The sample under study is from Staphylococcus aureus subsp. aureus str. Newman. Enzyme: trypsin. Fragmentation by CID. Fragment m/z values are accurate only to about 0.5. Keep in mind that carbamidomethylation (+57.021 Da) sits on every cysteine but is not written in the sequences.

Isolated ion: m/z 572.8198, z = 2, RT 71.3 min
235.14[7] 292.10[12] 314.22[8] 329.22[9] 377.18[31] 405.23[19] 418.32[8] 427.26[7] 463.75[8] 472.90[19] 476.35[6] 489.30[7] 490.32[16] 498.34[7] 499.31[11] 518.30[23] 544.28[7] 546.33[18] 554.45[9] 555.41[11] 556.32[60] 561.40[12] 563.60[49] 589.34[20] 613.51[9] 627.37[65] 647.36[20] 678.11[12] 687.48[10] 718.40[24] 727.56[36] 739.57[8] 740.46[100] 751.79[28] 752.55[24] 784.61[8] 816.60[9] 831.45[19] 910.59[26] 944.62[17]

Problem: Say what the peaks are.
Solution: y3+ 329.22, y5+ 499.31, y6+ 556.32, y7+ 627.37, y7++ 314.22, y8+ 740.46, y9++ 427.26, y10+ 910.59, b2+ 235.14, b3+ 292.10, b4+ 405.23, b5+ 518.30, b6+ 589.34, b9+ 816.60, y9-H2O++ 418.32, a4+ 377.18, a5+ 490.32, a6+ 561.40, parent-H2O++ 563.60

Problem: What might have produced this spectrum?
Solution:
1. YAGILAGGIGSR[+10.0083] [99%]

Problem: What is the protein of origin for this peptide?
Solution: Ribitol-5-phosphate cytidylyltransferase 1 (tarI1, Q99WW8), residues 3 to 14; number of other genes with the same peptide: 1.

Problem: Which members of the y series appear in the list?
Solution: y3, y5, y6, y7, y8, y9 and y10.

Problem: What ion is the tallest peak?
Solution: The peak at m/z 740.46 is assigned to y8+, which represents the last 8 residues (LAGGIGSR), charge 1+.